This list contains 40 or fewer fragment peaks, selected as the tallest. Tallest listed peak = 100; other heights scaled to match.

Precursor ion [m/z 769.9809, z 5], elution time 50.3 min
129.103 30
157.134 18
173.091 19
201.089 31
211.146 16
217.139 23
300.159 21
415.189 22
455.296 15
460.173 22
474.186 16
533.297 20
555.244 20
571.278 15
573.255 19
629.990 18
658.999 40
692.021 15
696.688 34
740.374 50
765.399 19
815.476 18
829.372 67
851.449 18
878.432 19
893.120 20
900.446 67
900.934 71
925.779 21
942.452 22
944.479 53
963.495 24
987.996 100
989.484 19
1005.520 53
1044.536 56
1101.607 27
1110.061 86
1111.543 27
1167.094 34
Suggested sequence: AEASDVANAILDGTDAIMLSGETAAGHYPVEAVKTMAR [90%]
Error: +1.8 ppm
Explained intensity: 56%
Bond coverage: 12 of 37
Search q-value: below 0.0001
Neutral mass: 3844.868 Da
Peaks accounted for:
ion	m/z
y(19)++	988.00
y(21)++	1110.06
b(9)	829.37
y(20)++	1044.54
y(18)++	944.48
y(21)+++	740.37
y(19)+++	659.00
y(20)+++	696.69
b(2)	201.09
y(10)	1101.61
b(10)	942.45
int(DAI)	300.16
b(6)-H2O	555.24
b(6)	573.26
a(2)	173.09
y(14)++	765.40
y(16)++	851.45
y(18)+++	629.99
b(5)	474.19

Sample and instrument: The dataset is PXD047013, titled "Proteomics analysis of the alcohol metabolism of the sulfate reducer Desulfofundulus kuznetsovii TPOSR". Material from Desulfofundulus sp. TPOSR was analysed. Sample conditions: strain: TPOSR (DSM 110707); genome: GCF_011393055.1; material: cells; treatment: lactate (20 mM) as electron donor; time: mid-exponential phase. Proteolysis: trypsin. Fragmentation was carried out by HCD, with Orbitrap Exploris 480 as the instrument.